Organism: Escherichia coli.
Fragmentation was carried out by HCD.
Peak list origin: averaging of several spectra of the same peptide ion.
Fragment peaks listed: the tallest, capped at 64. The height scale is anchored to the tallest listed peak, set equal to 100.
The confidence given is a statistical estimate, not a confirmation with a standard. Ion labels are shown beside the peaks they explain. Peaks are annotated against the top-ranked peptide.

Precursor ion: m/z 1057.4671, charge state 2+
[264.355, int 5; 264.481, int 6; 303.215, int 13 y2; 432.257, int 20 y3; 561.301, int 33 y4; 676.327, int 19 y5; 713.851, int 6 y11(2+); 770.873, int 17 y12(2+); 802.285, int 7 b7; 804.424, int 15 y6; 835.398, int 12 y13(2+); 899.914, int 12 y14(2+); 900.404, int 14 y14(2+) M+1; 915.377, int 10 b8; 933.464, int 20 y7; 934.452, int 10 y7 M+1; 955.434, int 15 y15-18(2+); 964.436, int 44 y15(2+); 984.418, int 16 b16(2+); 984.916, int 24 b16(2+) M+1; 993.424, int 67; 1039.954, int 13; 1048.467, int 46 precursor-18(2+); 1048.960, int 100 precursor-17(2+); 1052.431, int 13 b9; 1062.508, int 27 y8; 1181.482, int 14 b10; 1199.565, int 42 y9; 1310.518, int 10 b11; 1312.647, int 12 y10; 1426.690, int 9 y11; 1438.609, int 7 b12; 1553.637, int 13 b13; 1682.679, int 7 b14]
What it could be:
1. ADEEENNLHEEKDEERK 0.99
Calculated monoisotopic mass: 2112.9196 Da
Cleavages seen: 15 of 16
Residues the ladder does not order: A1-D2